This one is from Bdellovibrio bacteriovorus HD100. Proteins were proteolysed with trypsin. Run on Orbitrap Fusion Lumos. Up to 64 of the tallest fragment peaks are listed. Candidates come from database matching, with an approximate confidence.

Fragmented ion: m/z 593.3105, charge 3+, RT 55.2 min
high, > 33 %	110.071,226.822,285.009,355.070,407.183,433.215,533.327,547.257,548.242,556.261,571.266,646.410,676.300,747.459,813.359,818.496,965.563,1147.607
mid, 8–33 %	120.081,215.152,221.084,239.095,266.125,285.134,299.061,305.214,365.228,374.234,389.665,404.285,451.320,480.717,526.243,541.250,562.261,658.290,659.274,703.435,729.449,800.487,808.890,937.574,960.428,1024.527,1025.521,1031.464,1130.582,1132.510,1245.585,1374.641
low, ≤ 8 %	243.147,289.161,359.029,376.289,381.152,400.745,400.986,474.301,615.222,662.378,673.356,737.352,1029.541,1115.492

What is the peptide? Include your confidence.
* [+304.2071]-VELTAFHQDGSNR: confident

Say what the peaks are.
ion	m/z
y6	676.300
y4	433.215
y7^2+	407.183
b5	818.496
y7	813.359
b2	533.327
Imm-H	110.071
y5	548.242
b4	747.459
b3	646.410
b6	965.563
y8	960.428
Imm-F	120.081
b1	404.285
y6-NH3	659.274
b4-H2O	729.449
y9	1031.464
b5-H2O	800.487
y10	1132.510
y12	1374.641
y6-H2O	658.290
FH internal	285.134
y11	1245.585
a6	937.574
y8^2+	480.717
HQ internal	266.125
whole tag	305.214
b9^2+	673.356
y10-NH3	1115.492
a1	376.289
HQD internal	381.152
y2	289.161